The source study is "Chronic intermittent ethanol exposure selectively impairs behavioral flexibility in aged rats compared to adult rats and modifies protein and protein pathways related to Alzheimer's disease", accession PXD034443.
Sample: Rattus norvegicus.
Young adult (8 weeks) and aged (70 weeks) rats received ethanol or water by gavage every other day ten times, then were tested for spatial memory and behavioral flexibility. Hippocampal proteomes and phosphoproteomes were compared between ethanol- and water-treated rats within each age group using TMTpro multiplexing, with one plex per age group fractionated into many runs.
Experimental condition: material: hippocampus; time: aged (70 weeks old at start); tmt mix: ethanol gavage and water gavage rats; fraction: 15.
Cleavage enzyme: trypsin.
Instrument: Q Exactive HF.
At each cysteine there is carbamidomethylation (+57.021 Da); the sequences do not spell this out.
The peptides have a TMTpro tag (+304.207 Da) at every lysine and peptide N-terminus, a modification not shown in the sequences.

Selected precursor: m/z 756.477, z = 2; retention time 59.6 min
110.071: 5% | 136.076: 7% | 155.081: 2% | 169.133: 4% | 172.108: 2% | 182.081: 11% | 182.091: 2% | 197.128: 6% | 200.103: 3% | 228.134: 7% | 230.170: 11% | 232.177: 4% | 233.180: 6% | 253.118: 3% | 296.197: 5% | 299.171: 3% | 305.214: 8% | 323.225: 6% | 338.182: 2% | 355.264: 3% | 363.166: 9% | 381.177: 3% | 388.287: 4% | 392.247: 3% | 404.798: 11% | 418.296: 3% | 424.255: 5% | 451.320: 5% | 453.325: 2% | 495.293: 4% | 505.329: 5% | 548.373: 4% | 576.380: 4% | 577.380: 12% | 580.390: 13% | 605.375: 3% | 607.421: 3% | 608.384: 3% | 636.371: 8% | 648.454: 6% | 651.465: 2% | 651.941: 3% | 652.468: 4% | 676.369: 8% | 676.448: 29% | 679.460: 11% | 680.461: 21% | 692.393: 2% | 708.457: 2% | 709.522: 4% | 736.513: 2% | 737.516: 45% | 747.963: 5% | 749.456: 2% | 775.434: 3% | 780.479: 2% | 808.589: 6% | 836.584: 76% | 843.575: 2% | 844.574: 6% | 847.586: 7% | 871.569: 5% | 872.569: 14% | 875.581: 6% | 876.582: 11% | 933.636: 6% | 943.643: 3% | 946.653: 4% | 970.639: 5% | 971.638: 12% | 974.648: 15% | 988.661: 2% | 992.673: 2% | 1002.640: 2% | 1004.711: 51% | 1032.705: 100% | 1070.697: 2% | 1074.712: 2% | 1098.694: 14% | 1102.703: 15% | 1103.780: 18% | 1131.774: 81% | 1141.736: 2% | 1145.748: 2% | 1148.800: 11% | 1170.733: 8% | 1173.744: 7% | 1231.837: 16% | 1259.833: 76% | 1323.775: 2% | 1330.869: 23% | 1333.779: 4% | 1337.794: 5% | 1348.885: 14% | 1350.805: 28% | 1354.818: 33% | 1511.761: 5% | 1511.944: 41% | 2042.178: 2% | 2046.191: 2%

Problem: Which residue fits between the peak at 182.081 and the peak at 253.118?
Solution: For a gap of 71.037, the match is alanine (A), with residue mass 71.037.

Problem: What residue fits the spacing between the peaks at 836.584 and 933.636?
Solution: A difference of 97.052 is observed; it matches proline (P), residue mass 97.053.

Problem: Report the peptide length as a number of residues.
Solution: 8 residues long.

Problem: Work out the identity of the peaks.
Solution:
182.08: y1 +Y
253.12: y2 +A
381.18: y3 +Q
676.37: y6 +PVV
775.43: y7 +V
737.52: b1 +K
836.58: b2 +V
933.64: b3 +P
1032.71: b4 +V
1131.77: b5 +V
1259.83: b6 +Q
1330.87: b7 +A
363.17: y3-H2O
709.52: a1
808.59: a2
1004.71: a4
1103.78: a5
1231.84: a6
747.96: prec-NH3 2+
1511.94: prec
169.13: VP-CO internal
172.11: QA-CO internal
197.13: VP internal
200.10: QA internal
228.13: VQ internal
296.20: VPV internal
299.17: VQA internal
424.26: PVVQ internal
495.29: PVVQA internal
136.08: imm(Y)
305.21: whole tag

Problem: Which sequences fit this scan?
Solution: KVPVVQAY
Est. probability: 0.99

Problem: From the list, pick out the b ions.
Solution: b1, b2, b3, b4, b5, b6 and b7.

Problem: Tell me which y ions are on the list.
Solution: y1, y2, y3, y6 and y7.

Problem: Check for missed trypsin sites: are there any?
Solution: The enzyme failed to cut after K1, giving a count of 1.

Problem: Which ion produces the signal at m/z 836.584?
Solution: Assignment for m/z 836.584: b2, i.e. the first 2 residues (KV), charge 1+.